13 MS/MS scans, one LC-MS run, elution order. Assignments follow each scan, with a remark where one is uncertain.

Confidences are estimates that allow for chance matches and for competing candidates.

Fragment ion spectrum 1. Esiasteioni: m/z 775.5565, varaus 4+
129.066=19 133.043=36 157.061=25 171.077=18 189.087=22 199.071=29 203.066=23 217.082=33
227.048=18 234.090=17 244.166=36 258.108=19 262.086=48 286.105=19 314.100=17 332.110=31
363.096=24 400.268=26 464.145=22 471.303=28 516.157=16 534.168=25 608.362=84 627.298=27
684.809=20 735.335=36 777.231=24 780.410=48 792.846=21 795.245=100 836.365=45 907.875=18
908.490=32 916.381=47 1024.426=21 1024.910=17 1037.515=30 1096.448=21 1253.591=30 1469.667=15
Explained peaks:
mz,ion
244.166,y2 +PK
400.268,y3 +R
471.303,y4 +A
608.362,y5 +H
780.410,y7 +GD
1037.515,y9 +EQ
1253.591,y11 +SE
627.298,y11++
684.809,y12++ +D
1469.667,y13 +T
735.335,y13++
792.846,y14++ +D
836.365,y15++ +S
916.381,y16++ +C[Carbamidomethyl]
1024.426,y18++ +SE
1096.448,y20++ +GS
262.086,b2 +TC[Carbamidomethyl]
464.145,b4 +SD
795.245,b7 +SED
907.875,y16-NH3++
777.231,b7-H2O
234.090,a2
189.087,internal-SE-CO
199.071,internal-SE-H2O
203.066,internal-SD
217.082,internal-SE
258.108,internal-EQ
314.100,internal-DSE-H2O
332.110,internal-DSE
363.096,internal-C[Carbamidomethyl]SD
133.043,C(cam) immonium
ID: TC[Carbamidomethyl]SDSEDIGSSEC[Carbamidomethyl]SDTDSEEQGDHARPK - firm, 99%
Mods: carbamidomethylation on C2 and carbamidomethylation on C13 | Formula: C117H183N37O58S2 | Bond coverage: 17 of 27

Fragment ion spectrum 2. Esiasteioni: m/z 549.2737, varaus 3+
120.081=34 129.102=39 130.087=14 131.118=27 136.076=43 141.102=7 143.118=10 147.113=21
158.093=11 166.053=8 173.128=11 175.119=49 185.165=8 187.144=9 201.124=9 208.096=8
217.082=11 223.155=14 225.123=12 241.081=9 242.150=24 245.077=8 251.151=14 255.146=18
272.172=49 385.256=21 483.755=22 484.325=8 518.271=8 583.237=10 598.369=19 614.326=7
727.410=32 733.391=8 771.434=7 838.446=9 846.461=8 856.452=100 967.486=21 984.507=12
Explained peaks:
mz,ion
175.119,y1 +R
856.452,b7
158.093,y1-NH3
838.446,b7-H2O
484.325,internal-RITI
ID: ENERITISEDGNLR - tentative, 60% or C[Carbamidomethyl]GLEESVSEGLNVPR - speculative, 5%

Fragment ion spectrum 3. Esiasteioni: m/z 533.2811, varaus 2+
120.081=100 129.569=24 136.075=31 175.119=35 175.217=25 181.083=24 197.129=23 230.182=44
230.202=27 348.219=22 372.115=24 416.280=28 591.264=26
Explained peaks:
mz,ion
175.119,y1 +R
197.129,b2 +VP
136.075,Y immonium
ID: VPVSYC[Carbamidomethyl]GKR - good, 90%
Mods: carbamidomethylation on C6 | Formula: C46H76N14O13S | Bond coverage: 2 of 8

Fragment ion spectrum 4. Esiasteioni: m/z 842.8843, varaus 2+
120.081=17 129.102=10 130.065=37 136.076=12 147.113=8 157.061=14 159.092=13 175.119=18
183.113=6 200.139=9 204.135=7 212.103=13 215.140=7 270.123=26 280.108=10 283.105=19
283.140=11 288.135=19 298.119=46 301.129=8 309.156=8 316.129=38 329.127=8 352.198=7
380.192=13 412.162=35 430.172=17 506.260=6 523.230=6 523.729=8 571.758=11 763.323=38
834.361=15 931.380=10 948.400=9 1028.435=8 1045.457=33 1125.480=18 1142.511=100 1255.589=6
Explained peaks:
mz,ion
175.119,y1 +R
763.323,y6
834.361,y7 +A
948.400,y8 +N
1045.457,y9 +P
523.230,y9++
1142.511,y10 +P
571.758,y10++
1255.589,y11 +L
316.129,b2 +EW
430.172,b3 +N
931.380,y8-NH3
1028.435,y9-NH3
1125.480,y10-NH3
298.119,b2-H2O
412.162,b3-H2O
288.135,a2
212.103,internal-PN
283.140,internal-PNA
301.129,internal-WN
309.156,internal-PPN
329.127,internal-PAC[Carbamidomethyl]
380.192,internal-PPNA
159.092,W immonium
ID: EWNLPPNAPAC[Carbamidomethyl]MER - firm, 98%
Mods: carbamidomethylation on C11 | Formula: C72H109N21O22S2 | Bond coverage: 8 of 13

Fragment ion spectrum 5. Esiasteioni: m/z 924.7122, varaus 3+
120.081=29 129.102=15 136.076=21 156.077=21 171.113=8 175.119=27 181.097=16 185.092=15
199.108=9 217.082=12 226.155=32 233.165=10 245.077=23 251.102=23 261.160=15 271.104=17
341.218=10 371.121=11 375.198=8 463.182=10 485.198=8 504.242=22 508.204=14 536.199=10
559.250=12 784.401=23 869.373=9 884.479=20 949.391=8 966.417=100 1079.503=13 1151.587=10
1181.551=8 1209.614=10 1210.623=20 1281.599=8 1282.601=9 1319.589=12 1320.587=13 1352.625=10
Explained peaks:
mz,ion
156.077,y1 +H
271.104,y2 +D
485.198,y4 +DV
251.102,a2
120.081,F immonium
136.076,Y immonium
ID: DYEDGM[Oxidation]EVDTTPTVAGQFEDADVDH - tentative, 60%

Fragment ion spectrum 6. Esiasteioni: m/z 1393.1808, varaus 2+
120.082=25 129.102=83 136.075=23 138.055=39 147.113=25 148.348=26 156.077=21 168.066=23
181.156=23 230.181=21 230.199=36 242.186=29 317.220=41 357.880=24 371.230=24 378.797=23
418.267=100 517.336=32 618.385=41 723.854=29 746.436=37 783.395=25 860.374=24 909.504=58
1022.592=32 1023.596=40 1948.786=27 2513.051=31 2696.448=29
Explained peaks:
mz,ion
147.113,y1 +K
317.220,y3 +GL
418.267,y4 +T
517.336,y5 +V
618.385,y6 +T
746.436,y7 +Q
909.504,y8 +Y
1022.592,y9 +L
242.186,b2 +LK
371.230,b3 +E
129.102,y1-H2O
136.075,Y immonium
1023.596,y9 isotope
ID: LKEEDM[Oxidation]AM[Oxidation]NAQQDNILYQTVTGLK - good, 90%
Mods: oxidation on M6 and oxidation on M8 | Formula: C117H193N31O43S2 | Bond coverage: 10 of 23

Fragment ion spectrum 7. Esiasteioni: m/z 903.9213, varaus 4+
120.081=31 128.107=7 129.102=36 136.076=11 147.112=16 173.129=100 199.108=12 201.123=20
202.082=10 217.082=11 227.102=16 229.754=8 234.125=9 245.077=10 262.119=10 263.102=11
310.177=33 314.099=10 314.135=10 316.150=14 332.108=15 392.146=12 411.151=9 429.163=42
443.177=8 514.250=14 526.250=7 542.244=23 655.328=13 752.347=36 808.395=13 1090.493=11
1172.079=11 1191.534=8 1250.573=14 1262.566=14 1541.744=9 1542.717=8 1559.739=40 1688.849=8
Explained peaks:
mz,ion
147.112,y1 +K
310.177,y2 +Y
526.250,y4 +TD
752.347,y6 +PE
1090.493,y9 +SNH
1191.534,y10 +T
1262.566,y11 +A
1559.739,y14 +PTV
201.123,b2 +SI
316.150,b3 +D
129.102,y1-H2O
1541.744,y14-H2O
1542.717,y14-NH3
173.129,a2
199.108,internal-PT
202.082,internal-SN
217.082,internal-DT
227.102,internal-PE
234.125,internal-NF-CO
245.077,internal-DE
262.119,internal-NF
263.102,internal-FD
314.099,internal-DDT-H2O
314.135,internal-PES
332.108,internal-DDT
392.146,internal-FDE
429.163,internal-PESD
443.177,internal-PETD
542.244,internal-PESDI
655.328,internal-PESDIL
120.081,F immonium
136.076,Y immonium
ID: SIDDTSNFDEFPESDILKPTVATSNHPETDYK - good, 90%
Mods: none | Formula: C157H234N38O60 | Bond coverage: 10 of 31

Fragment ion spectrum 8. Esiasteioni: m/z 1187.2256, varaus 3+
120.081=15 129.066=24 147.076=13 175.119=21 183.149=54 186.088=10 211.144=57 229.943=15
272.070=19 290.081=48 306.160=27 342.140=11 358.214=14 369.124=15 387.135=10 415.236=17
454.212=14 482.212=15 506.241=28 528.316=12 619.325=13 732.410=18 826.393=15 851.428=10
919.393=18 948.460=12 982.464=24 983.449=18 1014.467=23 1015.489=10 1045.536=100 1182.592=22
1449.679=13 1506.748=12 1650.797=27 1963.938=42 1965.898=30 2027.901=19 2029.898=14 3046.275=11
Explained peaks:
mz,ion
175.119,y1 +R
306.160,y2 +M
506.241,y4 +AE
619.325,y5 +I
732.410,y6 +L
1045.536,y9 +PSE
1182.592,y10 +H
1014.467,y19++
290.081,b2 +EC[Carbamidomethyl]
387.135,b3 +P
1506.748,y14-CH4SO
1650.797,y16-CH4SO
982.464,y19-CH4SO++
272.070,b2-H2O
369.124,b3-H2O
482.212,b4-H2O
183.149,internal-PL-CO
186.088,internal-NA
211.144,internal-PL
358.214,internal-PLF
415.236,internal-PLFG
528.316,internal-PLFGL
120.081,F immonium
ID: EC[Carbamidomethyl]PLFGLSGINASSVPTDGSGPSM[Oxidation]HPSELIAEMR - good, 90%
Mods: carbamidomethylation on C2 and oxidation on M24 | Formula: C150H239N41O53S3 | Bond coverage: 10 of 33

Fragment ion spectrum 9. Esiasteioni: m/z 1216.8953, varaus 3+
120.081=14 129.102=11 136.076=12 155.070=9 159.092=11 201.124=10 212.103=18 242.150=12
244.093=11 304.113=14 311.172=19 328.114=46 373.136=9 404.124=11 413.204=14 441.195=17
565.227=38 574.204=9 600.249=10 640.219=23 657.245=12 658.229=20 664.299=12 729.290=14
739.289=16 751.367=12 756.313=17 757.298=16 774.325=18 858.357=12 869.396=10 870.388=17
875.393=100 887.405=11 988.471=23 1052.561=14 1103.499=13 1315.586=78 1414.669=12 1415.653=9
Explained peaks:
mz,ion
565.227,y4
664.299,y5 +V
875.393,y7 +PN
988.471,y8 +L
1103.499,y9 +D
1315.586,y11 +PD
1414.669,y12 +V
244.093,b2 +QD
373.136,b3 +E
574.204,b5 +SN
774.325,b7 +TV
887.405,b8 +I
129.102,y1-H2O
858.357,y7-NH3
657.245,b6-H2O
658.229,b6-NH3
756.313,b7-H2O
757.298,b7-NH3
869.396,b8-H2O
870.388,b8-NH3
201.124,internal-TV
212.103,internal-PN
242.150,internal-LQ
304.113,internal-DST
311.172,internal-PNV
328.114,internal-PDD
404.124,internal-C[Carbamidomethyl]QD
441.195,internal-PDDL
729.290,internal-PNVC[Carbamidomethyl]EE
ID: QDESNTVIC[Carbamidomethyl]QDSTVTSDLLQVPDDLPNVC[Carbamidomethyl]EEK - good, 90%
Mods: carbamidomethylation on C9 and carbamidomethylation on C29 | Formula: C149H242N40O62S2 | Bond coverage: 12 of 31

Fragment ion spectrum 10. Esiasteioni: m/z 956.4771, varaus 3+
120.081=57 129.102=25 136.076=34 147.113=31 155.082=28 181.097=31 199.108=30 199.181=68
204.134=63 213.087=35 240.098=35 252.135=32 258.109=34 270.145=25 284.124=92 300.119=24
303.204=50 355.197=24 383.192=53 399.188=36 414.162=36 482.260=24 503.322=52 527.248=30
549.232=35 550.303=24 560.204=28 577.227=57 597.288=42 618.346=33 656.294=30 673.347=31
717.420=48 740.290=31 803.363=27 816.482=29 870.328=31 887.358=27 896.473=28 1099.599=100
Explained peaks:
mz,ion
147.113,y1 +K
204.134,y2 +G
303.204,y3 +V
503.322,y5 +SL
618.346,y6 +D
717.420,y7 +V
816.482,y8 +V
1099.599,y11 +PGE
550.303,y11++
129.102,y1-H2O
199.181,a2
252.135,internal-PTA-H2O
270.145,internal-PTA
284.124,internal-EPG
300.119,internal-PDS
383.192,internal-PGEV
399.188,internal-PTAE
414.162,internal-PDSN
482.260,internal-PGEVV
527.248,internal-PTAEQ
577.227,internal-PDSNY
597.288,internal-PGEVVD
740.290,internal-PDSNYY
120.081,F immonium
136.076,Y immonium
ID: IIPDSNYYFPTAEQEPGEVVDSLVGK - good, 90%
Mods: none | Formula: C130H195N29O44 | Bond coverage: 8 of 25

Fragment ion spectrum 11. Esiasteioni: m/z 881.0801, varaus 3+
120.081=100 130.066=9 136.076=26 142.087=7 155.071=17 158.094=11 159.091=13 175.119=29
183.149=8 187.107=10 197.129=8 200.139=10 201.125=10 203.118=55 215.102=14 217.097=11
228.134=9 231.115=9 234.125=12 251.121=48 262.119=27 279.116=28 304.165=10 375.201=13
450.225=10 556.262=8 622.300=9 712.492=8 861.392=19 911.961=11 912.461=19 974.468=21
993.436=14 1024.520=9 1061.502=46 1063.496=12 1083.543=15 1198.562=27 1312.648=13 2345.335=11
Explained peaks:
mz,ion
175.119,y1 +R
304.165,y2 +E
861.392,y6
974.468,y7 +L
1061.502,y8 +S
1198.562,y9 +H
279.116,b2 +FM
158.094,y1-NH3
251.121,a2
200.139,internal-NI-CO
201.125,internal-SL
228.134,internal-NI
234.125,internal-FN-CO
262.119,internal-FN
375.201,internal-FNI
120.081,F immonium
159.091,W immonium
ID: FMFNIADGGFTELHSLWQNEER - good, 90%
Mods: none | Formula: C119H169N31O36S | Bond coverage: 7 of 21

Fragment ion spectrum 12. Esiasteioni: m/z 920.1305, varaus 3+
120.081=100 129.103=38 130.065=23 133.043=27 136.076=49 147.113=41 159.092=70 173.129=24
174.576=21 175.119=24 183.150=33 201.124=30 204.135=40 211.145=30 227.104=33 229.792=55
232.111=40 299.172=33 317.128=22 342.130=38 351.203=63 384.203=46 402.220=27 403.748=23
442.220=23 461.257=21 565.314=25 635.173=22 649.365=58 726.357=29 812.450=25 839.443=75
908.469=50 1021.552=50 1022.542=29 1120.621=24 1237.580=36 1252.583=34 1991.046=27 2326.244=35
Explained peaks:
mz,ion
147.113,y1 +K
204.135,y2 +G
351.203,y3 +F
649.365,y6 +GLQ
908.469,y8 +C[Carbamidomethyl]V
1021.552,y9 +L
1120.621,y10 +V
384.203,b3 +FVH
726.357,b6 +LDN
839.443,b7 +L
1237.580,b11
129.103,y1-H2O
183.150,internal-LP-CO
211.145,internal-LP
227.104,internal-PE
299.172,internal-GLQ
317.128,internal-C[Carbamidomethyl]VG
342.130,internal-PED
120.081,F immonium
133.043,C(cam) immonium
ID: FVHLDNLPEDGLQC[Carbamidomethyl]VLC[Carbamidomethyl]VGLQFGK - good, 90%
Mods: carbamidomethylation on C14 and carbamidomethylation on C17 | Formula: C123H192N32O36S2 | Bond coverage: 11 of 23

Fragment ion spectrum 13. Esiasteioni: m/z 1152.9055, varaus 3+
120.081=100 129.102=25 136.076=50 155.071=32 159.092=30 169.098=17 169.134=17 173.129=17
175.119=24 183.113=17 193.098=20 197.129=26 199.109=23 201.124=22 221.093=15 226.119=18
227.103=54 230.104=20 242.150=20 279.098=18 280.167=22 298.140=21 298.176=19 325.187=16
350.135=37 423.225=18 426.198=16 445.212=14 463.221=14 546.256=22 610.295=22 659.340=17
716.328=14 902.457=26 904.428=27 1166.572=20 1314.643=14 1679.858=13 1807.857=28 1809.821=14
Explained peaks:
mz,ion
175.119,y1 +R
902.457,y8
1166.572,y10 +YT
1807.857,y17
904.428,y17++
279.098,b2 +DY
350.135,b3 +A
463.221,b4 +L
445.212,b4-H2O
659.340,b6-H2O
298.140,internal-PAE
423.225,internal-LPPD
120.081,F immonium
136.076,Y immonium
ID: DYALLTLPAEFSSQLPPDGGAFYTPETIDTAR - tentative, 60%

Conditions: Sample species: Homo sapiens. NP-40 lysis, anti-Flag M2 immunopurification, 3×Flag peptide elution, on-bead LysC/trypsin digestion, HLB desalting; Evosep LC on CSH C18 column, Q Exactive Plus DDA (top 20, HCD). Digest: trypsin. Mass spectrometer Q Exactive Plus, fragmentation HCD.